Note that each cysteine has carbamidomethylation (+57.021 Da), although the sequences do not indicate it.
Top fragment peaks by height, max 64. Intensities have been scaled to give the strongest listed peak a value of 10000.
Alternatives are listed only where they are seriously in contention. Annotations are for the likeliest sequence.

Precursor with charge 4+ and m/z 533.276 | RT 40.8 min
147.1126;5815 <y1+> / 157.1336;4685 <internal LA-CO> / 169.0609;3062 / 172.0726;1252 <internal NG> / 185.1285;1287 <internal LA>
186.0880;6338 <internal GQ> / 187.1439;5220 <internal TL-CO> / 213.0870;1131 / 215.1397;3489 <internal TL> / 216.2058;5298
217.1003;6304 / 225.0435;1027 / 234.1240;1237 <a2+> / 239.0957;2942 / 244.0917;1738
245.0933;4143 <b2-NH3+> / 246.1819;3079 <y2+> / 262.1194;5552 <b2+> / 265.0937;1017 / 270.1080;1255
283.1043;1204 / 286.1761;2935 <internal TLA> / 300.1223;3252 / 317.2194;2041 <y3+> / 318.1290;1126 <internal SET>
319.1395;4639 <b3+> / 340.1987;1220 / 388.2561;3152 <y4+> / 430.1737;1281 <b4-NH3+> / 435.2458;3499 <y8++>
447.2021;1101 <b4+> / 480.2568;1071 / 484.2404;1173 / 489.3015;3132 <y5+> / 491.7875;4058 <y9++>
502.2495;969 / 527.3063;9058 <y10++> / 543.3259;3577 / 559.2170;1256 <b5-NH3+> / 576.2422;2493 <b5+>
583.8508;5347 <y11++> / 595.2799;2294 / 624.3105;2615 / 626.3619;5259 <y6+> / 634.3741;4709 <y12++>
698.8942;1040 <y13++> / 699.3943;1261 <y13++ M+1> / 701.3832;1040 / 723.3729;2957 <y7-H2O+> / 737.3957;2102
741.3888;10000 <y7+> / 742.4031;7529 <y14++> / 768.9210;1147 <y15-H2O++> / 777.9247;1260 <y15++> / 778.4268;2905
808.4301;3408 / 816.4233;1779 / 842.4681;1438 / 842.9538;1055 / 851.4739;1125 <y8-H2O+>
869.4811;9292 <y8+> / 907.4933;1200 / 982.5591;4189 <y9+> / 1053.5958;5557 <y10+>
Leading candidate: FNGQEASETLAIKDHTAAVK, probability 99%
PTMs: none
Matched intensity: 72%
Bonds covered: 18 of 19
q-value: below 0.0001
Protein match: Acetate kinase (ackA, Q8DS57)
Protein's organism: Streptococcus mutans
Neutral mass: 2129.075 Da
Stretches of unproven order: F1-N2

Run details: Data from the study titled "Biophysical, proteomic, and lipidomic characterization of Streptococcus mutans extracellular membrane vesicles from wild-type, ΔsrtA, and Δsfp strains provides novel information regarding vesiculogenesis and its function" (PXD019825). Derived from Streptococcus mutans serotype C. Conditions of this sample: material: cytoplasmic membrane; medium: Terleckyj defined medium; genotype: srtA deletion. Cleaved with trypsin. The measurements were made on Q Exactive HF.